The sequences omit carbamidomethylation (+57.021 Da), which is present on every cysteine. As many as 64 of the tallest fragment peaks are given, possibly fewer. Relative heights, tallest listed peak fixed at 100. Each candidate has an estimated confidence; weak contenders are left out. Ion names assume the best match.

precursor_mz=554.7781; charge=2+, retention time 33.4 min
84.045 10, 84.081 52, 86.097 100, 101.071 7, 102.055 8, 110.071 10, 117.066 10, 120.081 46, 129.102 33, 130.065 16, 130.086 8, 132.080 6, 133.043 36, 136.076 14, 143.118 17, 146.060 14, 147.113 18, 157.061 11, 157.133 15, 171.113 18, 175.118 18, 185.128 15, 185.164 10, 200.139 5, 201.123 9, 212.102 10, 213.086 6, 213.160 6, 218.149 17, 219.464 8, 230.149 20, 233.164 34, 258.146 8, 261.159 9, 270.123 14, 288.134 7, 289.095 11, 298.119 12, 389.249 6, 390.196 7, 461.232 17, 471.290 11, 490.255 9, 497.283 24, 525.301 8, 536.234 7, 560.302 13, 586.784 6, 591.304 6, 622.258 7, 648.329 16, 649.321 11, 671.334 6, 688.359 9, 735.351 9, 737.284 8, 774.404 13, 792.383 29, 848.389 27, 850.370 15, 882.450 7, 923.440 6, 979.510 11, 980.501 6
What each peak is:
| m/z | ion |
|---|---|
| 84.045 | immonium Q-NH3 |
| 84.081 | immonium K-NH3 |
| 86.097 | immonium L/I |
| 101.071 | immonium Q |
| 120.081 | immonium F |
| 129.102 | y(1)-H2O |
| 130.086 | y(1)-NH3 |
| 133.043 | immonium C(cam) |
| 147.113 | y(1) |
| 200.139 | y(2)-H2O |
| 201.123 | y(2)-NH3 |
| 218.149 | y(2) |
| 233.164 | a(2) |
| 261.159 | b(2) |
| 390.196 | y(4) |
| 461.232 | y(5) |
| 560.302 | y(6) |
| 671.334 | y(7)-NH3 |
| 688.359 | y(7) |
| 848.389 | y(8) |
Top candidate: FLCQVAGDAK 99%
Matched intensity: 48%; Bonds covered: 7 of 9; Protein: Neural cell adhesion molecule 1 (NCAM1, P13591); Protein positions: 39-48; Observed mass: 1107.542 Da

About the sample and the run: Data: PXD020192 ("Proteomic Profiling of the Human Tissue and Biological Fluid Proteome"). The sample material stems from Homo sapiens. Conditions of this sample: material: frontal cortex; clinical group: normal. The peptides result from digestion with trypsin. The peptide ions were fragmented by HCD; the mass spectrometer was Q Exactive HF.